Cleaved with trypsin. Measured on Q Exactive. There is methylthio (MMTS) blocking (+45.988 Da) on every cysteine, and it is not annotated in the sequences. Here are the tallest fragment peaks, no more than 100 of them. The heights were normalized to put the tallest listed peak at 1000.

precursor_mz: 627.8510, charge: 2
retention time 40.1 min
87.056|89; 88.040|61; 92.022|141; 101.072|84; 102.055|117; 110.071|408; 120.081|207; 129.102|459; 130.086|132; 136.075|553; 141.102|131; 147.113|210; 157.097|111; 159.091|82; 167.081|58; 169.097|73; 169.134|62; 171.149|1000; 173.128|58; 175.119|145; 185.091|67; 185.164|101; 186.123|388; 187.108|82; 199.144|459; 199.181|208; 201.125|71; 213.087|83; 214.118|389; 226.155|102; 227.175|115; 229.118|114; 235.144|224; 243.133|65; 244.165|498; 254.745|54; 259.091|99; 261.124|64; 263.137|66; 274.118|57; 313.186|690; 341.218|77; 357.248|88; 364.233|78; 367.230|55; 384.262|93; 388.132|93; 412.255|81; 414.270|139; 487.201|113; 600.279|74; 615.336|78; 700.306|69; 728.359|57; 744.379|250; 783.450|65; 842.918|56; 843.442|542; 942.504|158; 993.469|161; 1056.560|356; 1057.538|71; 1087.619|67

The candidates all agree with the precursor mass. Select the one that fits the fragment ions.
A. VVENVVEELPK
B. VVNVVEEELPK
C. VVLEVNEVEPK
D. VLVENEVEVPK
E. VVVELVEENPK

B
The b and y ions that match come to 6 for A, 11 for B, 4 for C, 2 for D and 4 for E.

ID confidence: near certain, 99%
Labelled peaks:
87.06	Imm-N
102.06	Imm-E
129.10	y1-18
130.09	y1-17
147.11	y1
171.15	a2
186.12	int(VN-28)
199.14	b2
201.13	int(VE-28)
214.12	int(VN)
226.16	y2-18
229.12	int(VE)
243.13	int(EL)
244.17	y2
259.09	int(EE)
313.19	b3
357.25	y3
384.26	a4
388.13	int(EEE)
412.26	b4
487.20	int(VEEE)
615.34	y5
744.38	y6
843.44	y7
942.50	y8
1056.56	y9